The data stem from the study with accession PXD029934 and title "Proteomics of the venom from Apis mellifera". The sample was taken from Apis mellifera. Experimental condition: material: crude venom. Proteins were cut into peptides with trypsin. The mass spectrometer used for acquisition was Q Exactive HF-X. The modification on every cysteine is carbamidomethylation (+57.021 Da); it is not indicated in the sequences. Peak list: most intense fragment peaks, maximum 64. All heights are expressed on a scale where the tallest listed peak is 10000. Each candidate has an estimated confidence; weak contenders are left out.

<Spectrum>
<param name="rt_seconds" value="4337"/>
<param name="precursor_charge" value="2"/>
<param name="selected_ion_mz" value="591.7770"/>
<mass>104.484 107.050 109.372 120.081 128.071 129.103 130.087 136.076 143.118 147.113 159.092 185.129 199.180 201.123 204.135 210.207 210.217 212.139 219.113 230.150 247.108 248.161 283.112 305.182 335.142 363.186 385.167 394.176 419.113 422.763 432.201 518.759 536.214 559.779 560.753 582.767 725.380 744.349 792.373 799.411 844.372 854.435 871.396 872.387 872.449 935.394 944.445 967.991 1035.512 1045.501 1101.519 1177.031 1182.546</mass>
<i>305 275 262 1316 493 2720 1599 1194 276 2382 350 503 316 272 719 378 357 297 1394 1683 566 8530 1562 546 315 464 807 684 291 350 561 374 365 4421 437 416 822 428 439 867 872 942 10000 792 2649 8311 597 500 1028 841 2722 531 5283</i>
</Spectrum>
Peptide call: M[+15.9949]YFNLIDTK plus a sodium ion in place of a proton (+21.982 Da), site not determined, probability 90%
Interpreted peaks:
147.113 → y1
248.161 → y2
385.167 → y3
725.380 → y6
872.449 → y7
1035.512 → y8
935.394 → b7
129.103 → y1-18
130.087 → y1-17
230.150 → y2-18
854.435 → y7-18
247.108 → b2-64
394.176 → b3-64
871.396 → b7-64
283.112 → a2
559.779 → prec-64^2
582.767 → prec-18^2
1182.546 → prec
120.081 → immonium F
136.076 → immonium Y